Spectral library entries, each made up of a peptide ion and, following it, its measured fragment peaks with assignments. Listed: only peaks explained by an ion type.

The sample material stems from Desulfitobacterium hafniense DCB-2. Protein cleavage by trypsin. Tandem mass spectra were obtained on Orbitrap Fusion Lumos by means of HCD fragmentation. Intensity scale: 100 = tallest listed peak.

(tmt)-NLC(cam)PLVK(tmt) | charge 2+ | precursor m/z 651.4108
133.044 5 C(cam) immonium
183.151 8 internal-PL-CO
211.146 11 internal-PL
230.173 100 whole tag
258.093 3 internal-C(cam)P
274.125 5 internal-LC(cam)
310.216 5 internal-PLV
316.222 26 a1
344.217 97 b1
371.179 19 internal-LC(cam)P
376.280 64 y1
429.307 38 a2
457.303 51 b2
470.248 4 internal-C(cam)PLV
475.350 39 y2
588.435 14 y3
589.340 45 a3
600.308 5 b3-NH3
617.335 71 b3
642.899 9 prec-NH3²⁺
685.489 97 y4
714.388 8 b4
799.478 17 a5
810.447 3 b5-NH3
827.473 32 b5
845.521 28 y5
898.547 8 a6
926.543 16 b6
958.606 12 y6
Confidence in the match: 99%

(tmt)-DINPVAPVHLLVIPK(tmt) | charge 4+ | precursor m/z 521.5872
110.072 19 H immonium
169.135 10 internal-PV-CO
197.130 3 internal-PV
223.157 5 internal-HL-CO
227.177 2 internal-LL
230.172 10 whole tag
237.137 2 internal-VH
237.170 14 y2²⁺
251.152 8 internal-HL
268.168 2 internal-PVA
334.190 8 internal-PVH
345.201 15 b1
364.238 4 internal-HLL
376.279 24 y1
405.228 6 internal-APVH
430.290 6 a2
447.275 7 internal-PVHL
458.285 20 b2
463.307 3 internal-VHLL
473.333 100 y2
524.863 2 y7²⁺
544.334 6 a3
560.360 6 internal-PVHLL
572.329 92 b3
578.327 4 b9-NH3²⁺
586.418 12 y3
586.840 18 b9²⁺
634.870 2 b10-NH3²⁺
635.370 2 b10-NH3²⁺+i
643.382 10 b10²⁺
659.429 4 internal-PVHLLV
685.487 7 y4
699.924 6 b11²⁺
740.456 2 b12-H2O²⁺
768.452 7 b5
798.571 11 y5
822.462 2 b6-NH3
839.489 18 b6
911.656 5 y6
1018.585 2 b8-NH3
1035.611 13 b8
Confidence in the match: 99%